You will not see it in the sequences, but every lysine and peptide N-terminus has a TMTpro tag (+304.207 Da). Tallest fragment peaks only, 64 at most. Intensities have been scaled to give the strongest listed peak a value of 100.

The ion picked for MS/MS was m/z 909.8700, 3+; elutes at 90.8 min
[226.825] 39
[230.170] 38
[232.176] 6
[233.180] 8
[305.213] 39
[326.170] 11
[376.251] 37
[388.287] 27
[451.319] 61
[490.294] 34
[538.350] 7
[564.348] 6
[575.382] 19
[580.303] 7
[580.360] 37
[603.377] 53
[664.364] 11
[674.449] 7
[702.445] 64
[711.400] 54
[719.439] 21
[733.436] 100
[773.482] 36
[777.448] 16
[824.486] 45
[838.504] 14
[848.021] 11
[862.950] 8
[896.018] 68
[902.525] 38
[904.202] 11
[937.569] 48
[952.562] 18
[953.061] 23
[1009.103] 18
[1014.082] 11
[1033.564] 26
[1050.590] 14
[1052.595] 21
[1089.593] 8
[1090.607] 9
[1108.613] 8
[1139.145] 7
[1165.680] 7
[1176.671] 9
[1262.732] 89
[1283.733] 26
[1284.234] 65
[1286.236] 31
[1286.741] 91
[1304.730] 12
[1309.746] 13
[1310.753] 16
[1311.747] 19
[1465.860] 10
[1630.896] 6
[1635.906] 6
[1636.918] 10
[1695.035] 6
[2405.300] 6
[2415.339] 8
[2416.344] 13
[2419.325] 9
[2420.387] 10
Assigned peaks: 305.213 -> whole tag | 326.170 -> internal-PLD | 376.251 -> b1 | 451.319 -> y1 | 490.294 -> b2 | 564.348 -> internal-MK | 575.382 -> a3 | 580.360 -> y2 | 603.377 -> b3 | 674.449 -> a4 | 702.445 -> b4 | 711.400 -> y3 | 733.436 -> b8++ | 773.482 -> b5 | 824.486 -> y4 | 838.504 -> b10++ | 848.021 -> y9++ | 896.018 -> b11++ | 902.525 -> b6 | 904.202 -> precursor-NH3+++ | 937.569 -> y5 | 952.562 -> b12++ | 953.061 -> b12++ iso1 | 1009.103 -> b13++ | 1033.564 -> b7 | 1052.595 -> y6 | 1139.145 -> b15++ | 1165.680 -> y7 | 1176.671 -> y15++ | 1262.732 -> y8 | 1465.860 -> b8 | 1695.035 -> y9
Peptide: ANLVAEMKPLDILMEK [0.99]
PTMs: only the fixed ones; Chemical formula: C104[13C]21H214N22[15N]6O33S2; Calculated mass: 2726.5896 Da; Precursor error: -0.5 ppm; Intensity explained: 64%; Backbone bonds with an ion: 15 of 15; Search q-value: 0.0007; Protein match: Poxvirus G6 (Bd3605, Q6MHE4); Residues whose order the peaks leave open: none

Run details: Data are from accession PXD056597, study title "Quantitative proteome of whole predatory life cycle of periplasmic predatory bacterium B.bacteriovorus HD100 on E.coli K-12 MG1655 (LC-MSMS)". The sample is from Bdellovibrio bacteriovorus HD100. The proteins were cleaved with trypsin. The peptides were measured on Orbitrap Fusion Lumos.